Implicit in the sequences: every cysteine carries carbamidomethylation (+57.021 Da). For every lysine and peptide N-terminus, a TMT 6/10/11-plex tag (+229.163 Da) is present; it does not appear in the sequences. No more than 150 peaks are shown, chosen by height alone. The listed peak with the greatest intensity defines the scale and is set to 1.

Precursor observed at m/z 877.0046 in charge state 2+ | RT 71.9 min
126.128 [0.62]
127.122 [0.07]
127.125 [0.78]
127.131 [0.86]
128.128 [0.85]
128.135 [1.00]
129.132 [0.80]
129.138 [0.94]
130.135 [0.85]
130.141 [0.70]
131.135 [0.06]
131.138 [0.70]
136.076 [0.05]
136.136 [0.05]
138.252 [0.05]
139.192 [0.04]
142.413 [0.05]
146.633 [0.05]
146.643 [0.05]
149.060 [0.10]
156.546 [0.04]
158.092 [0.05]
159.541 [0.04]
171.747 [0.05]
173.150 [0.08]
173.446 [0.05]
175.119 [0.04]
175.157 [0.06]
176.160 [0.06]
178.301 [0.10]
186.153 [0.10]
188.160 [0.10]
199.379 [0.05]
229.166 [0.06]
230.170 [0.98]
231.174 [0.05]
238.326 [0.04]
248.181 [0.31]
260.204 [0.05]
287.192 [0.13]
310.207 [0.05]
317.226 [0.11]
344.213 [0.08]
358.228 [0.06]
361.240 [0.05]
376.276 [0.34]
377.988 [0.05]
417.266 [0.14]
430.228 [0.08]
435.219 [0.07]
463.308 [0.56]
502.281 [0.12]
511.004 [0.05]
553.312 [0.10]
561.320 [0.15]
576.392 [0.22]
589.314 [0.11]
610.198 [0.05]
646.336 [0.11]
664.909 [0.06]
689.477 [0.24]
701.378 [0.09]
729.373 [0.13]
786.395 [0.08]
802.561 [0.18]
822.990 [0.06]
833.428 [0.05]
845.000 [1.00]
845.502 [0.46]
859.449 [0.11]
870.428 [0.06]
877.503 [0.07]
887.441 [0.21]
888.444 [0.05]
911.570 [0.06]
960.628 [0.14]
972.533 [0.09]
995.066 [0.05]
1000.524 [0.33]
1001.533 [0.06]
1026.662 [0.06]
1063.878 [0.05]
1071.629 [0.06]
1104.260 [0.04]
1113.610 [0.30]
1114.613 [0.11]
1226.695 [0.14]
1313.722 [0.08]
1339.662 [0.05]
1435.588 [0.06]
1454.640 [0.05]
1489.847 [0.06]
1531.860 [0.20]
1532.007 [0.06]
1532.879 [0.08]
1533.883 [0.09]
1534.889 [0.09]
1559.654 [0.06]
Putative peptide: GGTGSGM[+15.9949]GTLLISK
Reliability: 99%
Modifications: oxidation on M7 | Chemical formula: C69[13C]8H135N17[15N]2O24S | Precursor mass error: +5.1 ppm | Share of listed intensity explained: 78% | Neutral mass: 1751.995 Da | Residues whose order the peaks leave open: T3-G4, G8-T9
Fragment ions: y_1 at 376.276; y_2 at 463.308; y_3 at 576.392; y_4 at 689.477; y_5 at 802.561; y_7 at 960.628; b_1 at 287.192; b_2 at 344.213; b_4 at 502.281; b_5 at 589.314; b_6 at 646.336; b_7-64 at 729.373; b_8-64 at 786.395; b_9-64 at 887.441; b_10-64 at 1000.524; b_11-64 at 1113.610; b_12-64 at 1226.695; b_13-64 at 1313.722; a_3 at 417.266; a_5 at 561.320; parent-64^2 at 845.000; intact tag at 230.170; reporter at 126.128; reporter at 127.122; reporter at 127.125; reporter at 127.131; reporter at 128.128; reporter at 128.135; reporter at 129.132; reporter at 129.138; reporter at 130.135; reporter at 130.141; reporter at 131.135; reporter at 131.138; intact tag M+1 at 231.174; parent-64^2 M+1 at 845.502; b_9-64 M+1 at 888.444; b_10-64 M+1 at 1001.533; b_11-64 M+1 at 1114.613

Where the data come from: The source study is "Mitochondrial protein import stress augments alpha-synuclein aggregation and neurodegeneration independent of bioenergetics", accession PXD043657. The sample was obtained from Mus musculus. Recorded for this sample: material: spinal cord, Triton X-100 insoluble fraction; extract: 0.5% Triton X-100 insoluble fraction. Proteins were cut into peptides with trypsin. Instrument used: Orbitrap Fusion Lumos.